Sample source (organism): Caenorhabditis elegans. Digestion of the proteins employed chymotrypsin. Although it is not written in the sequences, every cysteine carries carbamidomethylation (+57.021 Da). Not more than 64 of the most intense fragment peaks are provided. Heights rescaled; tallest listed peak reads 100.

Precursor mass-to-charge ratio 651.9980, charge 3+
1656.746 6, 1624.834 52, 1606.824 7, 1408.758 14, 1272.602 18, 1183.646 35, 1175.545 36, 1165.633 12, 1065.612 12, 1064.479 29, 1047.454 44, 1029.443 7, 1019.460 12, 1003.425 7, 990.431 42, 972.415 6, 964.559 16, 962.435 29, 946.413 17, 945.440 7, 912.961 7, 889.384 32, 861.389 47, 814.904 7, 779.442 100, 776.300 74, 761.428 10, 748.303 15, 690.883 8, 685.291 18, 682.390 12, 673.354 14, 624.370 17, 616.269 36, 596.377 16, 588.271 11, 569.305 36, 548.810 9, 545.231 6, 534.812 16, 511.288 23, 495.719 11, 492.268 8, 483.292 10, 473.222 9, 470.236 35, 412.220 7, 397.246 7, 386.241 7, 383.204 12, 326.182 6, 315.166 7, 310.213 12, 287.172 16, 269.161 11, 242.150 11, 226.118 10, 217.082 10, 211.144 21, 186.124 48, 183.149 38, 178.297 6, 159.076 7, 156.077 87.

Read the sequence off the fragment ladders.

The precursor sits at m/z 651.9980 with charge 3+, so the neutral mass is 1952.972 Da.

y ladder, starting at 19.018 for water plus a proton, read from the C-terminus:
y1 156.077: +137.059 = H
y2 269.161: +113.084 = L/I
y3 326.182: +57.021 = G
y4 383.204: +57.022 = G
y5 470.236: +87.032 = S
y6 569.305: +99.069 = V
y7 682.390: +113.085 = L/I
y8 779.442: +97.052 = P
y10 964.559: +185.117 = a gap that fits G + K (order open)
y11 1065.612: +101.053 = T
From the last y ion to the whole peptide (MH+): 888.37 = an unresolved gap

b series, read from the N-terminus, beginning at a proton (1.007):
b ion 545.231: +544.224 = an unresolved gap
b ion 616.269: +71.038 = A
b ion 776.300: +160.031 = C(+57.02)
b ion 889.384: +113.084 = L/I
b ion 990.431: +101.047 = T
b ion 1047.454: +57.023 = G
b ion 1175.545: +128.091 = K
b ion 1272.602: +97.057 = P

The steps fix [544.224 Da]ACLTGKPLVSGGLH, where a mass stands for residues that they leave open. I and L are not distinguished.

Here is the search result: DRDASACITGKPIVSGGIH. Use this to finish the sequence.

544.224: DRDAS, 544.224 by calculation
The whole peptide comes to 1952.974 Da, against 1952.972 measured.

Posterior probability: 99%
Fragment matches:
* 156.077 = y_1
* 159.076 = internal AS
* 183.149 = internal PI-CO
* 186.124 = internal GK
* 211.144 = internal PI
* 269.161 = y_2
* 287.172 = internal TGK
* 310.213 = internal PIV
* 315.166 = internal SGGI
* 326.182 = y_3
* 383.204 = y_4
* 397.246 = internal PIVS
* 470.236 = y_5
* 495.719 = b_9++
* 511.288 = internal PIVSGG
* 545.231 = b_5
* 569.305 = y_6
* 588.271 = a_6
* 616.269 = b_6
* 682.390 = y_7
* 748.303 = a_7
* 761.428 = y_8-H2O
* 776.300 = b_7
* 779.442 = y_8
* 814.904 = b_16++
* 861.389 = a_8
* 889.384 = b_8
* 962.435 = a_9
* 964.559 = y_10
* 972.415 = b_9-H2O
* 990.431 = b_9
* 1019.460 = a_10
* 1029.443 = b_10-H2O
* 1047.454 = b_10
* 1065.612 = y_11
* 1175.545 = b_11
* 1272.602 = b_12